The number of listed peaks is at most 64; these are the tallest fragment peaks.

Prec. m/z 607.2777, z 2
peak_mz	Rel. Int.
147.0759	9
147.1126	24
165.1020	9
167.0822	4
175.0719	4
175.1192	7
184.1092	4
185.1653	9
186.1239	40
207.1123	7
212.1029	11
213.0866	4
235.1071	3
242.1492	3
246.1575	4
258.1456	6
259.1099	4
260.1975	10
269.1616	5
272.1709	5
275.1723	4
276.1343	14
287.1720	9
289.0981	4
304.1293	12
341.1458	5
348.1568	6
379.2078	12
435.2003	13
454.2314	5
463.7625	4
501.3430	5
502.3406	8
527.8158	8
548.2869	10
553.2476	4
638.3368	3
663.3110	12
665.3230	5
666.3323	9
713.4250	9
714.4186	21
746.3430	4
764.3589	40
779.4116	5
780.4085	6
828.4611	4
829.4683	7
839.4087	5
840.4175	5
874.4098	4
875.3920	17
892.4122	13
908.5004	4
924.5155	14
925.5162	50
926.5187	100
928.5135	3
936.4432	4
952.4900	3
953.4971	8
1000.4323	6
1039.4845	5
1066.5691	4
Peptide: SSFQTDLC(+57.02)QK (prob. 0.99)
Mods: carbamidomethylation on C8; Theoretical neutral mass: 1212.5445 Da; Mass error: -3.0 ppm; Cleavages seen: 8 of 9; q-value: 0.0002; Measured neutral mass: 1212.541 Da; Order not shown by the fragments: none
Ion assignments: 147.0759 (a2), 147.1126 (y1), 175.0719 (b2), 258.1456 (y2-NH3), 275.1723 (y2), 304.1293 (b3-H2O), 435.2003 (y3), 548.2869 (y4), 663.3110 (y5), 746.3430 (y6-H2O), 764.3589 (y6), 874.4098 (y7-H2O), 875.3920 (y7-NH3), 892.4122 (y7), 1039.4845 (y8)

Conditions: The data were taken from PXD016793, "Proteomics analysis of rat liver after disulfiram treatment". Taxonomy: Rattus norvegicus. Sample details: strain: Sprague-Dawley; material: liver; treatment: disulfiram; dose: 100 mg/kg body weight; medium: standard diet; time: 12 weeks. Digest: trypsin. The measurements used Q Exactive as the mass spectrometer and HCD for fragmentation.